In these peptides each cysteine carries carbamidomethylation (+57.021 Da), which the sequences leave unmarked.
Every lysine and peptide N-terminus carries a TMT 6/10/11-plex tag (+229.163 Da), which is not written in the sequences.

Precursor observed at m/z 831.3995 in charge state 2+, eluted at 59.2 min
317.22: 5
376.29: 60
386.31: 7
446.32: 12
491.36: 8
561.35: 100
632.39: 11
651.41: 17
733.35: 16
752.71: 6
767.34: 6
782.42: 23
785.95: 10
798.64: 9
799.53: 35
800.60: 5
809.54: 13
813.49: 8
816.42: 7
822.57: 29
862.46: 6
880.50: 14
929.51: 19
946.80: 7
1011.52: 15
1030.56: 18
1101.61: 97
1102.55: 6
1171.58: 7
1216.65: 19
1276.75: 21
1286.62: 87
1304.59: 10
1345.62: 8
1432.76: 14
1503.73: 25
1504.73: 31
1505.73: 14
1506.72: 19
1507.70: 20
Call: SEDATFMCDK (confidence 0.99)
Mods: only the fixed ones
Molecular formula: C64[13C]8H114N14[15N]2O24S2
Calculated mass: 1660.7842 Da
Precursor mass error: +0.1 ppm
Backbone bonds with an ion: 9 of 9
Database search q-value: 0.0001
Protein match: Transcriptional repressor NF-X1 (NFX1, Q12986)
Location: 677-686
Organism: Homo sapiens
Observed mass: 1660.784 Da
Order not fixed by the main ion series: none
Annotated peaks:
317.22,b1
376.29,y1
446.32,b2
491.36,y2
561.35,b3
632.39,b4
651.41,y3
733.35,b5
782.42,y4
822.57,precursor-H2O++
862.46,b6-H2O
880.50,b6
929.51,y5
1011.52,b7
1030.56,y6
1101.61,y7
1102.55,y7 isotope
1171.58,b8
1216.65,y8
1286.62,b9
1345.62,y9

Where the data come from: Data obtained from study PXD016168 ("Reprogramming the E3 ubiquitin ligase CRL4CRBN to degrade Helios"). This one is from Homo sapiens. Conditions of this sample: run type: fraction series; strain: Jurkat; material: cells; health: T-cell acute lymphoblastic leukemia cell line; time: 4 hours; tmt channels: vehicle (DMSO) x3, ALV1 1 µM, ALV2 1 µM; fraction: 10. Digestion enzyme: trypsin. Peptides were fragmented with CID and the spectra were recorded on Orbitrap Fusion Lumos. Fragment m/z values are accurate only to about 0.5.